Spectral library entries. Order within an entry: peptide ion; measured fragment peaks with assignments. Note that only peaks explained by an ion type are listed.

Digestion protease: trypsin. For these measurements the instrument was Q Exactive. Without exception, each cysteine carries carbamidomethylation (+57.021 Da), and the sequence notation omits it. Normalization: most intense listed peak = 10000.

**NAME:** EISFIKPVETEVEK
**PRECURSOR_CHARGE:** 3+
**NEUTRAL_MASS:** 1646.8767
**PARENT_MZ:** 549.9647
Ion m/z|INTENSITY|assignment
129.102|10000|y1-H2O
120.081|9331|F immonium
930.478|9243|y8
215.139|5640|a2
147.113|4224|y1
605.315|2222|y5
243.134|2203|b2
130.086|2141|y1-NH3
912.469|1515|y8-H2O
375.225|1268|y3
833.427|759|y7
1058.572|758|y9
P(correct): 0.99